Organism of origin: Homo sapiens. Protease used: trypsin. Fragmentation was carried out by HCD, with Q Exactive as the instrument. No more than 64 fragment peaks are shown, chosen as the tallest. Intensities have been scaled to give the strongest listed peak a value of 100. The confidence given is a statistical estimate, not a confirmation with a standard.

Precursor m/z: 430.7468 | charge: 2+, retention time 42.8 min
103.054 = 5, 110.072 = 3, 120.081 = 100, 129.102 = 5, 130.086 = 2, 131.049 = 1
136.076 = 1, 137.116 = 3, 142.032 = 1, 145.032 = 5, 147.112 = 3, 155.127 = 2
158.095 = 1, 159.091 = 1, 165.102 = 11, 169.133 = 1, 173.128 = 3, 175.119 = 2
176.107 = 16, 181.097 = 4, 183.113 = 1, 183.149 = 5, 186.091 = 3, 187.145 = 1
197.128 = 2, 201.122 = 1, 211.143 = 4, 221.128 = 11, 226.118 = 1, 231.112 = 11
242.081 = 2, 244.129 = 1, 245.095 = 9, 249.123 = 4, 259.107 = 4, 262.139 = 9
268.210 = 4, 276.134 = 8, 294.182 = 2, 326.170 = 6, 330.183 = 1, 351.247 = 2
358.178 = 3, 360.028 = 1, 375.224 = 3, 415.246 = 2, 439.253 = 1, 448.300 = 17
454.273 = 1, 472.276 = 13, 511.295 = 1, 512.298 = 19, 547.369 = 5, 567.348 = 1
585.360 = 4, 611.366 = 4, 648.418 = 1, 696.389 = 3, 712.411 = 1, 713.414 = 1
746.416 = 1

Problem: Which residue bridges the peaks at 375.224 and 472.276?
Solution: With a residue mass of 97.053, proline (P) matches the gap of 97.052.

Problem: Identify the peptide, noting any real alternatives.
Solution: FQLPLDK
Estimated probability: 99%

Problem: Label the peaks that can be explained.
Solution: 120.081 -> imm F; 129.102 -> y1-H2O; 130.086 -> y1-NH3; 147.112 -> y1; 183.149 -> internal LP-CO; 211.143 -> internal LP; 244.129 -> y2-H2O; 259.107 -> b2-NH3; 262.139 -> y2; 276.134 -> b2; 326.170 -> internal PLD; 375.224 -> y3; 439.253 -> internal LPLD; 472.276 -> y4; 567.348 -> y5-H2O; 585.360 -> y5; 696.389 -> y6-NH3; 713.414 -> y6

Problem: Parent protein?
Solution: Histone-lysine N-methyltransferase 2A (KMT2A, Q03164), residues 3543 to 3549.

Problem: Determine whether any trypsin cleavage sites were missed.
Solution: Zero missed sites.

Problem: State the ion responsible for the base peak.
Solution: The peak at m/z 120.081 is the ion imm F, which here means the immonium ion of phenylalanine.